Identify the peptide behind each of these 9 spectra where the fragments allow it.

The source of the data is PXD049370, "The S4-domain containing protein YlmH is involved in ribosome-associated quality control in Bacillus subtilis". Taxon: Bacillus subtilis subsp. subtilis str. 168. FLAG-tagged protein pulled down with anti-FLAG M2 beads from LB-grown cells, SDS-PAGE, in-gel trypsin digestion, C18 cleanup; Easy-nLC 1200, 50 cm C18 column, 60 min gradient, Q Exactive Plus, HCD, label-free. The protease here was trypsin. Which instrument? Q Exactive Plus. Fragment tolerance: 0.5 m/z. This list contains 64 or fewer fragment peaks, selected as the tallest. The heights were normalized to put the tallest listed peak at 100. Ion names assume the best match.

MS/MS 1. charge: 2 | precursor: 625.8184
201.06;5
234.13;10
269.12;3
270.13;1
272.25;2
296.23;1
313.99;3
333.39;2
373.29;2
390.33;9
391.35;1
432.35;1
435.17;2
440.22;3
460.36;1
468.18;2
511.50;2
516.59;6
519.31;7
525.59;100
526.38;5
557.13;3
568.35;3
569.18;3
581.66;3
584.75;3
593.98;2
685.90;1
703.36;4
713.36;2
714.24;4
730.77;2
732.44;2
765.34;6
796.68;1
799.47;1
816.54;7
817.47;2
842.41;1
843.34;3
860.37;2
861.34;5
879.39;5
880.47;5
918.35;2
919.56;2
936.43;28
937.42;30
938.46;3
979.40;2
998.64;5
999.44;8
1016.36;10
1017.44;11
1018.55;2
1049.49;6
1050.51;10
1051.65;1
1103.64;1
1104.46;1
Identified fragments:
234.13 → y2 +SK
390.33 → y4 +GV
519.31 → y5 +E
765.34 → y7 +M[Oxidation]V
937.42 → y9 +GN[Deamidated]
1050.51 → y10 +L
525.59 → y10++
201.06 → b2 +SL
861.34 → b8
1017.44 → b10 +GV
714.24 → b7-H2O
843.34 → b8-H2O
999.44 → b10-H2O
391.35 → y4 M+1
938.46 → y9 M+1
1018.55 → b10 M+1
1051.65 → y10 M+1
Peptide candidates:
* SLLGN[Deamidated]M[Oxidation]VEGVSK (fairly confident, 95%)

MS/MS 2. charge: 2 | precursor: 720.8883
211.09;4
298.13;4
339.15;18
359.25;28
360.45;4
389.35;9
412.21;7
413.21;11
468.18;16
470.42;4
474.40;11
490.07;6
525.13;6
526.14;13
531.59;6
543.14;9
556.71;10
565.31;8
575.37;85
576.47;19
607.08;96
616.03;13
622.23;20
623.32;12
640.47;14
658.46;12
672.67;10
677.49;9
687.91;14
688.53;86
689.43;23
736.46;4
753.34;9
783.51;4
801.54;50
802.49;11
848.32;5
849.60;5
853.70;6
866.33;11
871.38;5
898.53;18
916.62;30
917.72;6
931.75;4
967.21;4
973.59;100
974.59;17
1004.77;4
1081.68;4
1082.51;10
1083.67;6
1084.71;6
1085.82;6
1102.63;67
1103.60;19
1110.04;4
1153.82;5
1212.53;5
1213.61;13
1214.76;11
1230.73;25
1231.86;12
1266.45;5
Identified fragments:
359.25 → y3 +AIR
474.40 → y4 +D
575.37 → y5 +T
688.53 → y6 +I
801.54 → y7 +I
916.62 → y8 +D
973.59 → y9 +G
1102.63 → y10 +E
1230.73 → y11 +Q
616.03 → y11++
672.67 → y12++ +L
211.09 → b2 +PL
339.15 → b3 +Q
468.18 → b4 +E
525.13 → b5 +G
640.47 → b6 +D
753.34 → b7 +I
866.33 → b8 +I
1082.51 → b10 +TD
1153.82 → b11 +A
783.51 → y7-H2O
898.53 → y8-H2O
1084.71 → y10-H2O
1212.53 → y11-H2O
1213.61 → y11-NH3
607.08 → y11-H2O++
622.23 → b6-H2O
736.46 → b7-NH3
849.60 → b8-NH3
576.47 → y5 M+1
689.43 → y6 M+1
802.49 → y7 M+1
917.72 → y8 M+1
974.59 → y9 M+1
1083.67 → b10 M+1
1103.60 → y10 M+1
1214.76 → y11-NH3 M+1
1231.86 → y11 M+1
Peptide candidates:
* PLQEGDIITDAIR (confident, 99%)

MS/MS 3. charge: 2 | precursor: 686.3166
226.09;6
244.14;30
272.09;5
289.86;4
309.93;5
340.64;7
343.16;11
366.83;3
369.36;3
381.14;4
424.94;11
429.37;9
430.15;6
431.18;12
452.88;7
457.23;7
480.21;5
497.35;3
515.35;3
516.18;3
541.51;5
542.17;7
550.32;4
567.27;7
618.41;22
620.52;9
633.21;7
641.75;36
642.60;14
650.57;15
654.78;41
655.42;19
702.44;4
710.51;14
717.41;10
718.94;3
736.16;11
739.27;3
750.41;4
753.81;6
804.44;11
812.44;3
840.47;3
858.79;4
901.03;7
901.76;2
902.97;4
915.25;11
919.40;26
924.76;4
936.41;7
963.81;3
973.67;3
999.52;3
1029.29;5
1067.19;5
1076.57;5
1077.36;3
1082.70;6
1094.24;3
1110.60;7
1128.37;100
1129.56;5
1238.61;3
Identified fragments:
244.14 → y2 +PK
343.16 → y3 +V
618.41 → y5 +M[Oxidation]Q
717.41 → y6 +V
804.44 → y7 +S
919.40 → y8 +D
655.42 → b5
1029.29 → b8 +VM[Oxidation]Q
1128.37 → b9 +V
226.09 → y2-H2O
272.09 → b2-H2O
550.32 → b4-H2O
736.16 → b6-H2O
424.94 → a3
1129.56 → b9 M+1
Peptide candidates:
* [Formyl]-FNYDSVM[Oxidation]QVPK (fairly confident, 90%)

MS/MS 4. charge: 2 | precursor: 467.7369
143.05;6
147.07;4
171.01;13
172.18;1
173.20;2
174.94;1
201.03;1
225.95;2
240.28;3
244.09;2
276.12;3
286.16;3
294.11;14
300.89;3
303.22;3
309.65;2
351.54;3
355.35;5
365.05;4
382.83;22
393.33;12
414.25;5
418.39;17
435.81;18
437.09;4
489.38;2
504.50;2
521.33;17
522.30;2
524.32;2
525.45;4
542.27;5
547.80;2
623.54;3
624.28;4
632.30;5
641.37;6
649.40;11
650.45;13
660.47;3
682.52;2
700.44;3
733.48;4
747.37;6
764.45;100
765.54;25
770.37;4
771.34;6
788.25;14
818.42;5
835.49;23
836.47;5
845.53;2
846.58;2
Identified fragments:
147.07 → y1 +K
294.11 → y2 +M[Oxidation]
393.33 → y3 +V
521.33 → y4 +Q
649.40 → y5 +Q
764.45 → y6 +N[Deamidated]
382.83 → y6++
835.49 → y7 +A
418.39 → y7++
171.01 → b2 +VA
286.16 → b3 +N[Deamidated]
414.25 → b4 +Q
542.27 → b5 +Q
641.37 → b6 +V
276.12 → y2-H2O
632.30 → y5-NH3
747.37 → y6-NH3
818.42 → y7-NH3
524.32 → b5-H2O
624.28 → b6-NH3
770.37 → b7-H2O
771.34 → b7-NH3
522.30 → y4 M+1
765.54 → y6 M+1
836.47 → y7 M+1
Peptide candidates:
* VAN[Deamidated]QQVM[Oxidation]K (fairly confident, 90%)
* VANQ[Deamidated]QVM[Oxidation]K (doubtful, 10%)

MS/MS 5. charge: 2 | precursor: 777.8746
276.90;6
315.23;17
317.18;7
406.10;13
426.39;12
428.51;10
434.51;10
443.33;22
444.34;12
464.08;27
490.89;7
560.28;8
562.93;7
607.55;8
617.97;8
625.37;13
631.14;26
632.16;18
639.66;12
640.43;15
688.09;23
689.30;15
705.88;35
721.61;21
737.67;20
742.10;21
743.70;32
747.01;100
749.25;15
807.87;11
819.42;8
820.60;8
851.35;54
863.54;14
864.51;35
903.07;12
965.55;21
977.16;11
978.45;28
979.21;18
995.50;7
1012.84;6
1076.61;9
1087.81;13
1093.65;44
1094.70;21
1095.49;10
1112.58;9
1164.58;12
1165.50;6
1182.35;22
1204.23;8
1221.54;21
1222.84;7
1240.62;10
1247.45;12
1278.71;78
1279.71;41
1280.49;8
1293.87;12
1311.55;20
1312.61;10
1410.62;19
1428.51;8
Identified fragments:
315.23 → y3 +APK
443.33 → y4 +Q
863.54 → y8
978.45 → y9 +N[Deamidated]
1093.65 → y10 +D
1164.58 → y11 +A
1221.54 → y12 +G
1278.71 → y13 +G
721.61 → y14++ +Y
749.25 → b8
1112.58 → b11 +TYV
1240.62 → b12 +Q
1311.55 → b13 +A
1076.61 → y10-NH3
317.18 → b3-NH3
560.28 → b6-NH3
995.50 → b10-H2O
1094.70 → y10 M+1
1165.50 → y11 M+1
1279.71 → y13 M+1
1312.61 → b13 M+1
Peptide candidates:
* IYGGADN[Deamidated]GTYVQAPK (fairly confident, 95%)

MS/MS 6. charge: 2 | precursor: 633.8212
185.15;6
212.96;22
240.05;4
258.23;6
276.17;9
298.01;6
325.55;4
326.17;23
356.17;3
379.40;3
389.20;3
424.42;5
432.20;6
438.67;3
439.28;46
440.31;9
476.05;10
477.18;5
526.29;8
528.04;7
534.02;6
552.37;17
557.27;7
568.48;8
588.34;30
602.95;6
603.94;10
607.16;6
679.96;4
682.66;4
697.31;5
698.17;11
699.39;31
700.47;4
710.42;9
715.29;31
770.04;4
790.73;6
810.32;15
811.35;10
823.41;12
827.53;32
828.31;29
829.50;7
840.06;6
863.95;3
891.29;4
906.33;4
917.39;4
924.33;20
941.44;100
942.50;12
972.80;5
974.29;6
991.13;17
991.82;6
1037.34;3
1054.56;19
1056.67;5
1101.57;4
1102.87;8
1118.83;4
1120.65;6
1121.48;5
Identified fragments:
276.17 → y2 +EK
439.28 → y3 +Y
552.37 → y4 +L
699.39 → y5 +F
827.53 → y6 +Q
941.44 → y7 +N
1054.56 → y8 +L
212.96 → b2 +[Delta:H(2)C(2)]-DA
326.17 → b3 +L
568.48 → b5 +NQ
715.29 → b6 +F
1120.65 → b9 +LYE
258.23 → y2-H2O
924.33 → y7-NH3
697.31 → b6-H2O
698.17 → b6-NH3
185.15 → a2
810.32 → b7-H2O or y6-NH3
700.47 → y5 M+1
942.50 → y7 M+1
1121.48 → b9 M+1
Peptide candidates:
* [Delta:H(2)C(2)]-DALNQFLYEK (fairly confident, 85%)

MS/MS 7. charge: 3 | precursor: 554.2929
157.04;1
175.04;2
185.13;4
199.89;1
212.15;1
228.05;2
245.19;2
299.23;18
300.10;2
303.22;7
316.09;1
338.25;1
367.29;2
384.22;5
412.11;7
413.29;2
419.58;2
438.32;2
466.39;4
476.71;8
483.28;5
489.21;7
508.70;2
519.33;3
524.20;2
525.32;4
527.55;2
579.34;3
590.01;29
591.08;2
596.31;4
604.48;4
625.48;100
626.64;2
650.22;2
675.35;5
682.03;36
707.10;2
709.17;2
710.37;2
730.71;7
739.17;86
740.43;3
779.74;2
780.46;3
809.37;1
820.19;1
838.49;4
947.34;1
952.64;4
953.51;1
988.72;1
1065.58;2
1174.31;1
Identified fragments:
303.22 → y2 +KR
489.21 → y4 +GE
604.48 → y5 +D
675.35 → y6 +A
838.49 → y7 +Y
419.58 → y7++
952.64 → y8 +N
476.71 → y8++
1065.58 → y9 +I
590.01 → y10++ +L
625.48 → y11++ +A
682.03 → y12++ +I
739.17 → y13++ +N
185.13 → b2 +[Delta:H(2)C(2)]-SA
299.23 → b3 +N
483.28 → b5 +IA
596.31 → b6 +L
466.39 → b5-NH3
579.34 → b6-NH3
384.22 → a4
953.51 → y8 M+1
Peptide candidates:
* [Delta:H(2)C(2)]-SANIALINYADGEKR (fairly confident, 85%)

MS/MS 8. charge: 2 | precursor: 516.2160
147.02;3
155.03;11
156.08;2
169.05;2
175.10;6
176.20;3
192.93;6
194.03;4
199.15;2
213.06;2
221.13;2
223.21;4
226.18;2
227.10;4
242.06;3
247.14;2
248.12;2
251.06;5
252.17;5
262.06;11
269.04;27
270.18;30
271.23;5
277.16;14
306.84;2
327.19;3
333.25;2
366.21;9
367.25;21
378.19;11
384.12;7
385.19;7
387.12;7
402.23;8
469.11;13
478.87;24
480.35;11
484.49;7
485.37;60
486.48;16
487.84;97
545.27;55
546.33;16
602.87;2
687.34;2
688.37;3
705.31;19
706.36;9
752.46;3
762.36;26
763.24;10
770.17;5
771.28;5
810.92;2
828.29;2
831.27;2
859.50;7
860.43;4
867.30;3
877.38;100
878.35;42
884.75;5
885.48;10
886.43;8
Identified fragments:
147.02 → y1 +K
262.06 → y2 +D
545.27 → y4 +PW
705.31 → y5 +C[Carbamidomethyl]
762.36 → y6 +G
877.38 → y7 +N[Deamidated]
487.84 → y8++ +P
155.03 → b2 +GP
270.18 → b3 +N[Deamidated]
327.19 → b4 +G
770.17 → b7 +C[Carbamidomethyl]PW
885.48 → b8 +D
687.34 → y5-H2O
688.37 → y5-NH3
478.87 → y8-H2O++
252.17 → b3-H2O
469.11 → b5-H2O
867.30 → b8-H2O
242.06 → a3
546.33 → y4 M+1
706.36 → y5 M+1
763.24 → y6 M+1
878.35 → y7 M+1
Peptide candidates:
* GPN[Deamidated]GC[Carbamidomethyl]PWDK (confident, 98%)

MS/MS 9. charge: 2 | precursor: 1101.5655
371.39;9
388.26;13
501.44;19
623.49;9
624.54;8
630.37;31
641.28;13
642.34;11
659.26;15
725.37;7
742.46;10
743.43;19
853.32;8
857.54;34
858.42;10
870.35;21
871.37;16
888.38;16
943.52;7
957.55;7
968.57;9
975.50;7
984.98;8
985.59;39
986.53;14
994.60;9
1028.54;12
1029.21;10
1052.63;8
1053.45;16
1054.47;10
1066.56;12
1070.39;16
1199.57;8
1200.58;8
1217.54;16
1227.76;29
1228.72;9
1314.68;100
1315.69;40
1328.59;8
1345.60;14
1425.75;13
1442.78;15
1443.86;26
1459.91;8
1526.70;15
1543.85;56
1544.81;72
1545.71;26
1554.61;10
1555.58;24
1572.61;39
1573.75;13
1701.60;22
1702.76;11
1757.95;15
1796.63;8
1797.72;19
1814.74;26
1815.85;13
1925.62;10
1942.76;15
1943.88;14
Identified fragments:
388.26 → y3 +QLK
501.44 → y4 +L
630.37 → y5 +E
743.43 → y6 +I
857.54 → y7 +N
985.59 → y8 +Q
1227.76 → y10 +LE
1314.68 → y11 +S
1442.78 → y12 +Q
1543.85 → y13 +T
1757.95 → y15 +N[Deamidated]V
943.52 → y16++ +Q
659.26 → b6
888.38 → b8 +TQ
975.50 → b9 +S
1217.54 → b11 +LE
1345.60 → b12 +Q
1572.61 → b14 +NI
1814.74 → b16 +EL
725.37 → y6-H2O
968.57 → y8-NH3
1425.75 → y12-NH3
1526.70 → y13-NH3
984.98 → y17-H2O++
641.28 → b6-H2O
742.46 → b7-H2O
870.35 → b8-H2O
957.55 → b9-H2O
1070.39 → b10-H2O
1199.57 → b11-H2O
1328.59 → b12-NH3
858.42 → y7 M+1
986.53 → y8 M+1
1228.72 → y10 M+1
1315.69 → y11 M+1
1573.75 → b14 M+1
1815.85 → b16 M+1
Peptide candidates:
* NTTQN[Deamidated]VTQSLEQNIELQLK (leaning, 70%)
* NTTQ[Deamidated]NVTQSLEQNIELQLK (doubtful, 20%)
* N[Deamidated]TTQNVTQSLEQNIELQLK (doubtful, 5%)